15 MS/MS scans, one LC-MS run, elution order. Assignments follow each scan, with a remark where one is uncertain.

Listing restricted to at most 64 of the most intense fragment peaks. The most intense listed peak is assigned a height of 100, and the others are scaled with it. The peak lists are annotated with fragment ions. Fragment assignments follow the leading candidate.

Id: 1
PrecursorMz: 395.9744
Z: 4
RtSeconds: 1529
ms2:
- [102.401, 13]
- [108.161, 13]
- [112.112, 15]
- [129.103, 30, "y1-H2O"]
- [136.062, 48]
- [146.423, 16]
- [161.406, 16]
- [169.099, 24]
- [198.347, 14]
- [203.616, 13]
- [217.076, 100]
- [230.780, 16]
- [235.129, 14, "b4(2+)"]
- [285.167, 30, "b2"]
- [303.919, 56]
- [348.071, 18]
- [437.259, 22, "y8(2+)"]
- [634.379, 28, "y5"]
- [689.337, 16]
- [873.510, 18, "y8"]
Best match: RQPSPAAPAAPHRPK
P(correct): 90%
Runners-up: nothing close
Formula: C69H113N25O18

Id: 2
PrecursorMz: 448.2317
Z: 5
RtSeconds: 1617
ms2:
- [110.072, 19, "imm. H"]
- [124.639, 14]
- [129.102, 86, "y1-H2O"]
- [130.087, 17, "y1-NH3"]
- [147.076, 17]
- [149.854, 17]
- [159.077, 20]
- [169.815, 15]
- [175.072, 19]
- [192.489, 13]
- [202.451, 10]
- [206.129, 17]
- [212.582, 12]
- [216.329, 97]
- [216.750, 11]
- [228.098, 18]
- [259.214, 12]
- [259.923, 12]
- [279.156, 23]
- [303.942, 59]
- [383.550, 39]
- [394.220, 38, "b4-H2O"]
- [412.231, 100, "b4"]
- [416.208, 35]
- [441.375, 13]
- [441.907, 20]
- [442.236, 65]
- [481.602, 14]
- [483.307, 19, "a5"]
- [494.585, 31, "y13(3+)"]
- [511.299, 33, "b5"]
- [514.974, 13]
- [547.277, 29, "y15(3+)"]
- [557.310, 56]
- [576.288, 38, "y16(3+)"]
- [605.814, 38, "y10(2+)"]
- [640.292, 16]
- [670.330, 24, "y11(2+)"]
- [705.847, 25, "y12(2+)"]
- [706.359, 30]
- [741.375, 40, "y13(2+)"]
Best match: RPASVSSAAAEHEAREPSKEK
P(correct): 90%
Runners-up: nothing close
Formula: C92H153N31O34

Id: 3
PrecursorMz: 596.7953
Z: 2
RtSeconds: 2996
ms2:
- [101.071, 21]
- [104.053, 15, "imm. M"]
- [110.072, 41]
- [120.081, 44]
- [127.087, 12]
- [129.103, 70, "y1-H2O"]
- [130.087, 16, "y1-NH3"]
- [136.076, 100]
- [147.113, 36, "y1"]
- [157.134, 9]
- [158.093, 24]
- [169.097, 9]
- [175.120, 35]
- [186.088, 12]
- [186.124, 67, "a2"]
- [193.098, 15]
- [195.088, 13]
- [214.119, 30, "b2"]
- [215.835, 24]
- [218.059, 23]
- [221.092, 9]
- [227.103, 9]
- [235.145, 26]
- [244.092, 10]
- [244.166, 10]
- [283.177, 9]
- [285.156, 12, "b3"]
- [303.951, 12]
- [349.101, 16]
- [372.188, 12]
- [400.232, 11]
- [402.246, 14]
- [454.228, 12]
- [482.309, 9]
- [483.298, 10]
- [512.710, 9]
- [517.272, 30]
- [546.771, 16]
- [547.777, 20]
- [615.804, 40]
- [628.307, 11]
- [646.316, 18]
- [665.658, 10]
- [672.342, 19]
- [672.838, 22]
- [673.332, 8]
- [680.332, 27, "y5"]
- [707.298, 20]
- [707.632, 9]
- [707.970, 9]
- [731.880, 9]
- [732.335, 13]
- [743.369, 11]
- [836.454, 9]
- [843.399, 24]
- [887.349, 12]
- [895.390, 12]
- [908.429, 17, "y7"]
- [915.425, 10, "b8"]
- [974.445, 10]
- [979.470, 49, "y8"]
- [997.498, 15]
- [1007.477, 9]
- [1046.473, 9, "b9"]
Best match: NVALDRDMMK
P(correct): 99%
Runners-up: nothing close
Formula: C48H85N15O16S2

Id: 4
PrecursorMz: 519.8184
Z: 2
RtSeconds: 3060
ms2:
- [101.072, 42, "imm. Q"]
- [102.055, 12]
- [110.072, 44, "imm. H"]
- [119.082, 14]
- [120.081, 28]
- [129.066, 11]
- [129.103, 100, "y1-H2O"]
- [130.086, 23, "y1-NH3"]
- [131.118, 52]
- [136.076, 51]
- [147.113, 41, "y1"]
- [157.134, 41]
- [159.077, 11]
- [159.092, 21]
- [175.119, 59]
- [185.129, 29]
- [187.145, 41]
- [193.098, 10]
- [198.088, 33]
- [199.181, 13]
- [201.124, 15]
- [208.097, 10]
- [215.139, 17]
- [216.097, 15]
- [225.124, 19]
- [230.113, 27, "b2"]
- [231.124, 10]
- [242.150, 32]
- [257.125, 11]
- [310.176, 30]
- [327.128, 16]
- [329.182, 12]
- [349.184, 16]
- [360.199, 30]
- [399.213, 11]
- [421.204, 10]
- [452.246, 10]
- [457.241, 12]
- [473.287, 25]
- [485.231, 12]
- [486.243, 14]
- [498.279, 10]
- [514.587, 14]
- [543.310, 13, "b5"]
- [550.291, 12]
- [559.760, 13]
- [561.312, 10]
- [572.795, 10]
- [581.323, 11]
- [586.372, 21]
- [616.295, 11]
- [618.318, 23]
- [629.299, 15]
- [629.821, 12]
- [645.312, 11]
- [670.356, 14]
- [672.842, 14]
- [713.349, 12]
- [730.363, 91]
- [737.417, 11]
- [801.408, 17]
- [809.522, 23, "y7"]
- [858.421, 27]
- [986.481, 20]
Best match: TQTLVIHVK
P(correct): 90%
Runners-up: nothing close
Formula: C47H83N13O13
Likely also present: LQGSALQQPFHSSR [z=3] - 175.12 is y1 | 242.15 is b2 | 349.18 is y3 | 457.24 is b5 | 486.24 is y4 | 730.36 is y6 | 858.42 is y7 | 986.48 is y8

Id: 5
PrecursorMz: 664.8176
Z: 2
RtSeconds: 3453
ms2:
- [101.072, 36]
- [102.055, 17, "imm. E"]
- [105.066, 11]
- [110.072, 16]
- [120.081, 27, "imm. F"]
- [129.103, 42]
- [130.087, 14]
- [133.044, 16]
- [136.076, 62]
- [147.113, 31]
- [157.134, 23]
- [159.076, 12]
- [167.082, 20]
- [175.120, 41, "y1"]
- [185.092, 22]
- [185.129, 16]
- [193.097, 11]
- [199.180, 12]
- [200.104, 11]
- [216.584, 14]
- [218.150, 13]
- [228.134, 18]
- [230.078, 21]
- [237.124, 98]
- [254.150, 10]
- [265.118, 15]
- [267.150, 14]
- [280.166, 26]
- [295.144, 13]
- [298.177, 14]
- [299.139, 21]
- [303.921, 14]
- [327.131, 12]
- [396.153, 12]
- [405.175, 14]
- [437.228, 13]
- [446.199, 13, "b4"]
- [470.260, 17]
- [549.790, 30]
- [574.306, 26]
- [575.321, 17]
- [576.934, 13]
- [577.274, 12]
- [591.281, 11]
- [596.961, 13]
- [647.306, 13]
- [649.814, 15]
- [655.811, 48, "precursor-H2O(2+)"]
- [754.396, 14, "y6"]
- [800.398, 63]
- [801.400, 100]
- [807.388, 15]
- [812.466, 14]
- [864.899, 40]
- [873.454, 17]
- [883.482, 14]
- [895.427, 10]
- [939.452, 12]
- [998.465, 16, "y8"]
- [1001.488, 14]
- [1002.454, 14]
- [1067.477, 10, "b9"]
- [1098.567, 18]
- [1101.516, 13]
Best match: SSRDEMFTLSR
P(correct): 90%
Runners-up: nothing close
Formula: C54H89N17O20S

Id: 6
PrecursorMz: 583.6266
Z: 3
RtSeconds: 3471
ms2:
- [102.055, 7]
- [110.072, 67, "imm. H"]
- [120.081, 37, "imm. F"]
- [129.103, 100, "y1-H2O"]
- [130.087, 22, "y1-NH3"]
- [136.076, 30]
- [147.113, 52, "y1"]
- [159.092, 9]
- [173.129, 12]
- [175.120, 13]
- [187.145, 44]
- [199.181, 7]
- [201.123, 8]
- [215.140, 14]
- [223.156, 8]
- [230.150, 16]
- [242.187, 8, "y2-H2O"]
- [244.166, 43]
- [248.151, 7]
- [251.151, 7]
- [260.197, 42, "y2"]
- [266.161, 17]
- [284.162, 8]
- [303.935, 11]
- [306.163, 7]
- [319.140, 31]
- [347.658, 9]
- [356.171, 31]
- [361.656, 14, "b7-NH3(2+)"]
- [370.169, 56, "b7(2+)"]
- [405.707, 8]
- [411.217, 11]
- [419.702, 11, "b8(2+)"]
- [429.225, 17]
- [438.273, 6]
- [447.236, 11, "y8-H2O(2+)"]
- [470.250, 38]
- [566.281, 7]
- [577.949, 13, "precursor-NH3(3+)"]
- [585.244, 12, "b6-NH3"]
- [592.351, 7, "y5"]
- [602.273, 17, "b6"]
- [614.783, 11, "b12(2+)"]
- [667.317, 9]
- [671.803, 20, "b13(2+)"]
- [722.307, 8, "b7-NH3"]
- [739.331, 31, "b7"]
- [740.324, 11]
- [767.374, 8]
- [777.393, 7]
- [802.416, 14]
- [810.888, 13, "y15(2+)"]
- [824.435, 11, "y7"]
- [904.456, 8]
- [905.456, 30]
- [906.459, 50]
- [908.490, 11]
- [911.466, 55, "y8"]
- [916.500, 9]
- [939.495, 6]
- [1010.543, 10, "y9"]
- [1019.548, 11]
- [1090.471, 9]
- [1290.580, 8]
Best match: KGAC(+57.02)ANHVSTMANFLK
P(correct): 99%
Runners-up: nothing close
Formula: C74H121N23O22S2

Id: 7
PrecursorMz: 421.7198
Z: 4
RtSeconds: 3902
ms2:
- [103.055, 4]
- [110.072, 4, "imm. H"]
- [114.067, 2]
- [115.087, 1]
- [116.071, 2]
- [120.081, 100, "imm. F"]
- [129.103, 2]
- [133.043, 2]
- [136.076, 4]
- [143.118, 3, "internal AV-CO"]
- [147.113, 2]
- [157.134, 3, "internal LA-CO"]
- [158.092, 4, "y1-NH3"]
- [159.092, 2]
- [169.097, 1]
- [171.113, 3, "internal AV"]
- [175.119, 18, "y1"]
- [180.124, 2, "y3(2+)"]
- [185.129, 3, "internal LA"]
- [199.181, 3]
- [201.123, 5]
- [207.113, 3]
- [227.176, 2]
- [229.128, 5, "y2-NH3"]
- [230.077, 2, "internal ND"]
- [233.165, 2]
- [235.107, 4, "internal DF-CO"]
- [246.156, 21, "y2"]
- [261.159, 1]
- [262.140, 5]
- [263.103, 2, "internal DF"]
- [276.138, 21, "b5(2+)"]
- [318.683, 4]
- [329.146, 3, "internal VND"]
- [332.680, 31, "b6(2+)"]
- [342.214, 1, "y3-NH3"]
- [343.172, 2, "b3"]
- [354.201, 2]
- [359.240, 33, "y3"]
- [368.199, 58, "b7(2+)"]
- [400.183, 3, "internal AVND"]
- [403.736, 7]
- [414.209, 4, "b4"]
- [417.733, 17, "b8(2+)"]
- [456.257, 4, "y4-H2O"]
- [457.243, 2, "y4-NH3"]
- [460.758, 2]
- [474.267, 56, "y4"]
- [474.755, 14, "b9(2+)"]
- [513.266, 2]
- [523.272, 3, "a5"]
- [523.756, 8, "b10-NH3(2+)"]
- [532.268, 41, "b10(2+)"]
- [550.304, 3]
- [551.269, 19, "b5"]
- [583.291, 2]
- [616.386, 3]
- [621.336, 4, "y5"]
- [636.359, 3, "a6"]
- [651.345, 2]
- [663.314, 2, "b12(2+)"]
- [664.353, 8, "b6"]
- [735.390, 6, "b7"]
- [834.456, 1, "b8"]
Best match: RGEAHLAVNDFDLAR
P(correct): 99%
Runners-up: nothing close
Formula: C72H114N24O23

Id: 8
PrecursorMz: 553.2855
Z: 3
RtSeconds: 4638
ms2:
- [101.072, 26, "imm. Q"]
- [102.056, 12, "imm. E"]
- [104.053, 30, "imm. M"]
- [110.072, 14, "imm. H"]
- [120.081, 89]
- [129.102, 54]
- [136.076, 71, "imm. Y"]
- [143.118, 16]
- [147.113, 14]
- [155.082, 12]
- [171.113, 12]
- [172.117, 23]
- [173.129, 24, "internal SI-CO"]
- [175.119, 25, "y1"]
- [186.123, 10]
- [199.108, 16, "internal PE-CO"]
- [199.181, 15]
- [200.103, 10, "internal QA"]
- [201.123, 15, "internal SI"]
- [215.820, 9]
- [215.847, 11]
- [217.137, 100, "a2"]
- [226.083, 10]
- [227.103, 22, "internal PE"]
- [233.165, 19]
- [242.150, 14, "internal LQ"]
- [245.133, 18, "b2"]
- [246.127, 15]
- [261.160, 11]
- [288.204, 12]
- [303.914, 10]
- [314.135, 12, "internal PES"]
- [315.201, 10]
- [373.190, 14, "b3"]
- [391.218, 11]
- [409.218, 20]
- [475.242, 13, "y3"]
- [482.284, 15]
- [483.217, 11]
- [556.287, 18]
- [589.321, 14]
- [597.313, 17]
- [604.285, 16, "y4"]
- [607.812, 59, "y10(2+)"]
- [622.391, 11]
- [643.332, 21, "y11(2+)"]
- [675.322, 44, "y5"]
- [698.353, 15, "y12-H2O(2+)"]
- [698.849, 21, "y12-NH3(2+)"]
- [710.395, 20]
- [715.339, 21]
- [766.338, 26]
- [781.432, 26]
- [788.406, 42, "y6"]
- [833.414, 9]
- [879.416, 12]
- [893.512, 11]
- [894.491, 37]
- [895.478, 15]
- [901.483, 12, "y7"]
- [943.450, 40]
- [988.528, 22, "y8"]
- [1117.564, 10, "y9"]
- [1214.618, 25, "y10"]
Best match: MLQAPESILAEHYR
P(correct): 99%
Runners-up: nothing close
Formula: C73H116N20O22S

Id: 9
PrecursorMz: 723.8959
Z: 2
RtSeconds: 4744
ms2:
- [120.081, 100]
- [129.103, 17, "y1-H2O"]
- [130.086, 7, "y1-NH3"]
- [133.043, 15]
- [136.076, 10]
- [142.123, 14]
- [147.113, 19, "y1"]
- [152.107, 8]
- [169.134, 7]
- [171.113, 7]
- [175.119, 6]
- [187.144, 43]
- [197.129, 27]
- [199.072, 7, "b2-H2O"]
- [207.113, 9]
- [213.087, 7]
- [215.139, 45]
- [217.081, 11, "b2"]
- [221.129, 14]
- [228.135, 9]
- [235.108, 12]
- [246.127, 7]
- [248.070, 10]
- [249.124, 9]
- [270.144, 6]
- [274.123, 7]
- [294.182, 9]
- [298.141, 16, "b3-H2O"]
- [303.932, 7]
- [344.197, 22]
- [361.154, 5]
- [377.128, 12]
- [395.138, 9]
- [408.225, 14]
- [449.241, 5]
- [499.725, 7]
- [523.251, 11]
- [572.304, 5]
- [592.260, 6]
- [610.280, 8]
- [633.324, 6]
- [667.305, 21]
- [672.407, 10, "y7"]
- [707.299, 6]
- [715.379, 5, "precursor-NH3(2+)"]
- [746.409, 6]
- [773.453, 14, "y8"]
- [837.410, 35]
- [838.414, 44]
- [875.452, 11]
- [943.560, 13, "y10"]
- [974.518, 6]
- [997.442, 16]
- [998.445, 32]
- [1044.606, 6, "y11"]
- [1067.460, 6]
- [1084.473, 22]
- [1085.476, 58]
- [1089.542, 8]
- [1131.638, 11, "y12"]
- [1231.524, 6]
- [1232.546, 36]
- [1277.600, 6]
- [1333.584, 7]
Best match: DTVSTGLTGALNVAK
P(correct): 90%
Runners-up: nothing close
Formula: C61H107N17O23

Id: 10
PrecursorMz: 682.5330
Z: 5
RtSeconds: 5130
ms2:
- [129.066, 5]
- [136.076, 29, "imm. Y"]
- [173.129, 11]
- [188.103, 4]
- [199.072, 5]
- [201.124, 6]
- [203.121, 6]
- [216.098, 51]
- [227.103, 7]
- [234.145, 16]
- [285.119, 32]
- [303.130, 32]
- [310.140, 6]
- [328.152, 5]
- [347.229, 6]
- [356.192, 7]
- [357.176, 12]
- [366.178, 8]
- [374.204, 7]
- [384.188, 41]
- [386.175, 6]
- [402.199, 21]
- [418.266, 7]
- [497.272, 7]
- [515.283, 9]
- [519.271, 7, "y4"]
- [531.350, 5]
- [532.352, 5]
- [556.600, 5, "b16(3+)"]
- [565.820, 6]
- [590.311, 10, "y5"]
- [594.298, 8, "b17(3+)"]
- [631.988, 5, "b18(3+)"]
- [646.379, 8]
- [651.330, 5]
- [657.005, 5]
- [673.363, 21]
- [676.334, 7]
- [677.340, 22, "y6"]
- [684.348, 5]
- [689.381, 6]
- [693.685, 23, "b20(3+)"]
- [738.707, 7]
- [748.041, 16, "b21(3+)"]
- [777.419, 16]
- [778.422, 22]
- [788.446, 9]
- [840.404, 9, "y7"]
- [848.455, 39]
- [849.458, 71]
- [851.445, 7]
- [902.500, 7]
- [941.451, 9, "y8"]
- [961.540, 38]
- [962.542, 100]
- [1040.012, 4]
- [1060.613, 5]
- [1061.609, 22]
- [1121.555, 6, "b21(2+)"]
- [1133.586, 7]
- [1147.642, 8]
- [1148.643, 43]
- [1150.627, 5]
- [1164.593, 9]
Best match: RVALMGGSHGGFLSC(+57.02)HLIGQYPETYSAC(+57.02)IAR
P(correct): 90%
Runners-up: nothing close
Formula: C148H230N44O43S3
Likely also present: TNSVIAMDLAISK [z=2] - 216.10 is b2 | 234.15 is y2 | 303.13 is b3 | 347.23 is y3 | 402.20 is b4 | 418.27 is y4 | 515.28 is b5 | 531.35 is y5 | 646.38 is y6 | 777.42 is y7 | 848.46 is y8 | 961.54 is y9 | 1060.61 is y10 | 1147.64 is y11

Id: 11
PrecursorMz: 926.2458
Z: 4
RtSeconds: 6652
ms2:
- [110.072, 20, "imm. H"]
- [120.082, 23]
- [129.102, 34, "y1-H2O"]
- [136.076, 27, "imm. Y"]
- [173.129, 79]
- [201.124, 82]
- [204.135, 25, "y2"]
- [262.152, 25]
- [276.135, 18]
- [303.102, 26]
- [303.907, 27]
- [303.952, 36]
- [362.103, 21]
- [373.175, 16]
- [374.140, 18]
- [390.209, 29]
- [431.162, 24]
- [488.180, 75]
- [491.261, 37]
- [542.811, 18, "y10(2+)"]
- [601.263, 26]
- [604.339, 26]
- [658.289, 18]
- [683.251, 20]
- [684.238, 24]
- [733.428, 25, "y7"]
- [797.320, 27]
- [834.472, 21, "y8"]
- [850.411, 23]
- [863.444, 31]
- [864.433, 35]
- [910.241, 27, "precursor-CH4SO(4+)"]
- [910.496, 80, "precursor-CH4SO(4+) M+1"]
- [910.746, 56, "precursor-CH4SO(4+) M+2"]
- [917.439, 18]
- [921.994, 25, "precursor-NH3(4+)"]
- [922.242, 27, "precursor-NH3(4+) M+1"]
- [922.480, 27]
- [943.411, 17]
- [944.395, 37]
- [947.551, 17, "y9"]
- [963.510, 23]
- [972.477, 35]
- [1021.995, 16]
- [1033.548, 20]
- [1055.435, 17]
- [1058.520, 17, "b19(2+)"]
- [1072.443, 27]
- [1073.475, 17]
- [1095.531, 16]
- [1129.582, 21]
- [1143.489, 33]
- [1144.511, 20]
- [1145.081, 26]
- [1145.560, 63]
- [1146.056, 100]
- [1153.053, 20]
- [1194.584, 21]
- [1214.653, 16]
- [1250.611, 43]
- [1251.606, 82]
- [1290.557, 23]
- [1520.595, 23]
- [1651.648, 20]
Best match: GM(+15.99)TSEERELLIGDKNALQNIILYHLTPGVYIGK
P(correct): 60%
Runners-up: nothing close

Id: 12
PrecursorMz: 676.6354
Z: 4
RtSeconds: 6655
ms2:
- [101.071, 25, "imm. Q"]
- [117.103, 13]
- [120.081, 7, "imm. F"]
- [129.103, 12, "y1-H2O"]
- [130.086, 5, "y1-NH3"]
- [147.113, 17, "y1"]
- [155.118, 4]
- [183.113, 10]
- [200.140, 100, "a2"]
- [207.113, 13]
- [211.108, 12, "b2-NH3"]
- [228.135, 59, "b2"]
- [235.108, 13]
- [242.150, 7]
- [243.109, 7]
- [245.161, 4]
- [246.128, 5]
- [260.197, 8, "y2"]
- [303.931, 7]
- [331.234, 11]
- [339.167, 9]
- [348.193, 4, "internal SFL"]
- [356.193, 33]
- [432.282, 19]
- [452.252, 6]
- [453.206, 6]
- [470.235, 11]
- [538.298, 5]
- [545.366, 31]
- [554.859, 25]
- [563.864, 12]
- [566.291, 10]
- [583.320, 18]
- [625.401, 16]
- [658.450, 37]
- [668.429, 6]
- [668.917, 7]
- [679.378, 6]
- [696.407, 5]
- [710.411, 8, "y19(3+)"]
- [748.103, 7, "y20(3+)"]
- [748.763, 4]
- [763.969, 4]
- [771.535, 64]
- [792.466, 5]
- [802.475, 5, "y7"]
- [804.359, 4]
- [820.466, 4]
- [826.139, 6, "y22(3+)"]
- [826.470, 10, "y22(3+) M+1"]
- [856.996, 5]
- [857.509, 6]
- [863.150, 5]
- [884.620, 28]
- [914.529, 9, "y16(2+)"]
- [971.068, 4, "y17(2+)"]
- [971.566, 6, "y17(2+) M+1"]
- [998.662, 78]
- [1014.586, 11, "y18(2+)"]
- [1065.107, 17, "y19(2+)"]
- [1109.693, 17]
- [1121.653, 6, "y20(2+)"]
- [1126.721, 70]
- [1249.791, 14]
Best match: VQSFLTSLDGEKLELLKNDLISIK
P(correct): 90%
Runners-up: nothing close
Formula: C122H207N29O39

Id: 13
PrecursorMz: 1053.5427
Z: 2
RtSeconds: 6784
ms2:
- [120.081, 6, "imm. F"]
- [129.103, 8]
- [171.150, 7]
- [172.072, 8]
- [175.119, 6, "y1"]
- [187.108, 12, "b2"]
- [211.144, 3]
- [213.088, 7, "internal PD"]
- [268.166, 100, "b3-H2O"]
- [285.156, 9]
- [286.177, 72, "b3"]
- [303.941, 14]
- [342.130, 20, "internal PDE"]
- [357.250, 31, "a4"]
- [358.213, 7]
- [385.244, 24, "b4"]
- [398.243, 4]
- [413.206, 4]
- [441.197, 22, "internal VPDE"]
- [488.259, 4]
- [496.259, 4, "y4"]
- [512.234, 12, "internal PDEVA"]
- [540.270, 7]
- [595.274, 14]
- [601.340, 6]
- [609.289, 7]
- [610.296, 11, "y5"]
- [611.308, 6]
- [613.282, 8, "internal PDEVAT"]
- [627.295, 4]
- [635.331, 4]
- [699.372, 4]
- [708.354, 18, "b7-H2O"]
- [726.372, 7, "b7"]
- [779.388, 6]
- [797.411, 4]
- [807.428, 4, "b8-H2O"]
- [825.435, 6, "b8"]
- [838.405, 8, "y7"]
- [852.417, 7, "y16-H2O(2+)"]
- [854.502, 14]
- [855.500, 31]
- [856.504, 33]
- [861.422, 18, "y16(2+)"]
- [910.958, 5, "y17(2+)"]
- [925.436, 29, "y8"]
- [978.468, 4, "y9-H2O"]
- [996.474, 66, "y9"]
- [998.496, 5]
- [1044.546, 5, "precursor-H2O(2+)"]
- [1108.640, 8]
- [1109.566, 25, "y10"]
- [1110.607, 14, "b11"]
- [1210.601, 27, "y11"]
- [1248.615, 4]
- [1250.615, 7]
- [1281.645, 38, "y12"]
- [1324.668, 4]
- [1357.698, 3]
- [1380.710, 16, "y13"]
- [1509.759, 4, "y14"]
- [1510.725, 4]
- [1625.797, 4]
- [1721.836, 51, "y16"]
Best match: VSVVPDEVATIASEVNSFSR
P(correct): 99%
Runners-up: nothing close
Formula: C91H148N24O33

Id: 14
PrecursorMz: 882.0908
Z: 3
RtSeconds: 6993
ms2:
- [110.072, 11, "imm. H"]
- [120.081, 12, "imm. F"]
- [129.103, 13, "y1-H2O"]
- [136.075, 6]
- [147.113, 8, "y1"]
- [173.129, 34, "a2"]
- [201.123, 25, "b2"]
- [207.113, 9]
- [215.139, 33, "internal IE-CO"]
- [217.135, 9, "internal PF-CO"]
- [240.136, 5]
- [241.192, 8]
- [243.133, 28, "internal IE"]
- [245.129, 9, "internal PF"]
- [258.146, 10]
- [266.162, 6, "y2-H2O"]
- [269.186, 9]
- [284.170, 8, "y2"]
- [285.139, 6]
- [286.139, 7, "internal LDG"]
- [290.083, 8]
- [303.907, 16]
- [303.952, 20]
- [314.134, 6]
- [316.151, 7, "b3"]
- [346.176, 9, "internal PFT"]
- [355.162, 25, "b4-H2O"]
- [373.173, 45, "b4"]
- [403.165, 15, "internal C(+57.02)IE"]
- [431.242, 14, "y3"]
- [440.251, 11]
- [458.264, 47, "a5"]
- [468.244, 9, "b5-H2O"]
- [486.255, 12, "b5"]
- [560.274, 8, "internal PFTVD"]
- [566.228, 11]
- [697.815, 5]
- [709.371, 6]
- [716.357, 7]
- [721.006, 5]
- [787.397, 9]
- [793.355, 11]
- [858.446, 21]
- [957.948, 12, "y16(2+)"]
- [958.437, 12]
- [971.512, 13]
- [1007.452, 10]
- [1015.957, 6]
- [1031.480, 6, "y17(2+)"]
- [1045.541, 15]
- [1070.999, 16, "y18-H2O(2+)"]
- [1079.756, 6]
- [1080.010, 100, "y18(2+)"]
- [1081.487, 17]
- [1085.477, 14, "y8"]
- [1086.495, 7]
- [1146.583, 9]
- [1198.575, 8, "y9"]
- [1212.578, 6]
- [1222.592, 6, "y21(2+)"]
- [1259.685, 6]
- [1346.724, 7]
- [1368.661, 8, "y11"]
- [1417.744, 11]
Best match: SLDGIPFTVDAC(+57.02)GLIHC(+57.02)IEDFHK
P(correct): 99%
Runners-up: nothing close
Formula: C117H178N30O36S2

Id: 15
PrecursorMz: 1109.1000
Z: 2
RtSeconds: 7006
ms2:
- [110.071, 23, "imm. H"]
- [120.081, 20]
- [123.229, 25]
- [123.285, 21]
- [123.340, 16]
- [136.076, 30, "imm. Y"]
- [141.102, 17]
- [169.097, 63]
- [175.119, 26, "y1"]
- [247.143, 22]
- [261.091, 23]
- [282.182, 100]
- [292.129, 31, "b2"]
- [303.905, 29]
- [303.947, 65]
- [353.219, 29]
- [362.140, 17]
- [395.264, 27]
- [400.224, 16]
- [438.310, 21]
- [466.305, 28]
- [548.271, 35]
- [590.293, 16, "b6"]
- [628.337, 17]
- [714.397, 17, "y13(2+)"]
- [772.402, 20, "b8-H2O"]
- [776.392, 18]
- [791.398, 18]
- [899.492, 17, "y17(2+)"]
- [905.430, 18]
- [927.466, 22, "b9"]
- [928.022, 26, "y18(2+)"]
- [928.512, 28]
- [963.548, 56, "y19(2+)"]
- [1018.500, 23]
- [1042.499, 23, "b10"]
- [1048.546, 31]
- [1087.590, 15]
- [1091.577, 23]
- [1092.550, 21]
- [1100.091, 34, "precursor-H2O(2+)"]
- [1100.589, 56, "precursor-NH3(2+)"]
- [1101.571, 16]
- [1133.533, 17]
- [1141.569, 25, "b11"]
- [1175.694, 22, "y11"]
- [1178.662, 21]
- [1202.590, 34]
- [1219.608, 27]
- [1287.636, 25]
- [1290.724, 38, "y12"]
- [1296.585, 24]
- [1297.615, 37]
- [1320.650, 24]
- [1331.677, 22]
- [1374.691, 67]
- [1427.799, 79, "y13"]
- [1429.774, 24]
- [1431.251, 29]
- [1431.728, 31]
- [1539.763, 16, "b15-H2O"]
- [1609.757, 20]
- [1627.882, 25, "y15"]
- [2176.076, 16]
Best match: YQAGGLTVHDVTTTLTSLLAR
P(correct): 90%
Runners-up: nothing close
Formula: C97H161N27O32

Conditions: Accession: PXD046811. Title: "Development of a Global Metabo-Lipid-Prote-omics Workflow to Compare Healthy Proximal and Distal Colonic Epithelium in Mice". The biological source of the sample is Mus musculus. The sample: genotype: wild type; health: healthy. Enzyme used for proteolysis: trypsin. The fragmentation method was HCD, and the measurements were made on Q Exactive HF-X.